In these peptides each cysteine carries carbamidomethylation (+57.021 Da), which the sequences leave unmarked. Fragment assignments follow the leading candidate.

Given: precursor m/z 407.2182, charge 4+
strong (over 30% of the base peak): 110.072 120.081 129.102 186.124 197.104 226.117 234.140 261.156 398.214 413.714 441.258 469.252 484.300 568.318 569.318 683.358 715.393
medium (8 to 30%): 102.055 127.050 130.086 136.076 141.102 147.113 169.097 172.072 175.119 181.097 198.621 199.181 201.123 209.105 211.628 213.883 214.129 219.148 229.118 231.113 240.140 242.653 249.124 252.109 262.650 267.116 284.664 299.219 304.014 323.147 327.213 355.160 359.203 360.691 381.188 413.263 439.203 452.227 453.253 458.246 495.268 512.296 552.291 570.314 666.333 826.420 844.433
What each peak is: 147.113 [y1 +K]; 261.156 [y2 +N]; 398.214 [y3 +H]; 469.252 [y4 +A]; 568.318 [y5 +V]; 284.664 [y5(2+)]; 715.393 [y6 +F]; 844.433 [y7 +E]; 214.129 [b2 +GR]; 327.213 [b3 +L]; 441.258 [b4 +N]; 512.296 [b5 +A]; 569.318 [b6 +G]; 683.358 [b7 +N]; 129.102 [y1-18]; 130.086 [y1-17]; 381.188 [y3-17]; 452.227 [y4-17]; 826.420 [y7-18]; 413.714 [y7-18(2+)]; 197.104 [b2-17]; 495.268 [b5-17]; 552.291 [b6-17]; 666.333 [b7-17]; 299.219 [a3]; 413.263 [a4]; 484.300 [a5]; 172.072 [int GN]; 201.123 [int VE-28]; 209.105 [int AH]; 229.118 [int VE]; 252.109 [int HN]; 323.147 [int AHN]; 102.055 [Imm-E]; 110.072 [Imm-H]; 120.081 [Imm-F]
Likeliest peptide: GRLNAGNVEFVAHNK (confident, 99%)
Modifications: none
Chemical formula: C70H112N24O21
Bond coverage: 13 of 14
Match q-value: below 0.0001
Observed mass: 1624.844 Da
Order not shown by the fragments: G1-R2

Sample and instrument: Organism: Helicobacter cinaedi CCUG 18818 = ATCC BAA-847. The sample: strain: ATCC BAA-847. enzyme=trypsin. The peptides were measured on Q Exactive HF.